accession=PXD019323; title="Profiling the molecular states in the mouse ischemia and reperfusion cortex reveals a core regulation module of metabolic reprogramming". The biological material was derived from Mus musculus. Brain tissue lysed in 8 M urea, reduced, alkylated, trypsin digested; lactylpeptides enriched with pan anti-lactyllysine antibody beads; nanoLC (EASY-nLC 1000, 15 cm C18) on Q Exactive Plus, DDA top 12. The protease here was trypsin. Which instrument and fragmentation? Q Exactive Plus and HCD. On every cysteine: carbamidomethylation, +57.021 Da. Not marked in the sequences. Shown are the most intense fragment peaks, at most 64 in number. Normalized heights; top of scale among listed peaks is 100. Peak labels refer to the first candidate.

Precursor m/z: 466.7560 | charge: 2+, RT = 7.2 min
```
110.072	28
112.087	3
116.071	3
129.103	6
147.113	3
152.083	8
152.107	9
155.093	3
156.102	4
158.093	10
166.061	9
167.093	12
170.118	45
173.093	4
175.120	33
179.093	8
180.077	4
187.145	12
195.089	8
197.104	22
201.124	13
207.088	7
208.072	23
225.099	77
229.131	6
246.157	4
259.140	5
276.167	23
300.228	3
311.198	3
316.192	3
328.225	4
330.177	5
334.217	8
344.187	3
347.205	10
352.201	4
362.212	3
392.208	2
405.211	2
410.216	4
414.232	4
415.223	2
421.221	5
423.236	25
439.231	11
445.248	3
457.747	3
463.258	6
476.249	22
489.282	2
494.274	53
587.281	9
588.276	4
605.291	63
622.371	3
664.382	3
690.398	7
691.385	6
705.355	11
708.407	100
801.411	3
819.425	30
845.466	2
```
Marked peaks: H immonium 110.072, R-NH3 immonium 112.087, y1-NH3 158.093, internal-TA 173.093, y1 175.120, a2 197.104, b2-H2O 207.088, b2 225.099, y2-NH3 229.131, y2 246.157, y3-NH3 330.177, y3 347.205, internal-HK[hydroxyisobutyryl] 352.201, y6-H2O++ 414.232, b3-H2O 421.221, y6++ 423.236, b3 439.231, internal-K[hydroxyisobutyryl]FT-H2O 445.248, precursor-H2O++ 457.747, internal-K[hydroxyisobutyryl]FT 463.258, y4 494.274, y5-H2O 690.398, y5-NH3 691.385, y5 708.407, y6 845.466
Match: SHK[hydroxyisobutyryl]FTAR, highly likely
PTMs: hydroxyisobutyrylation on K3 | Molecular formula: C41H65N13O12 | Share of listed intensity explained: 53% | Backbone bonds with an ion: 6 of 6 | Order not shown by the fragments: none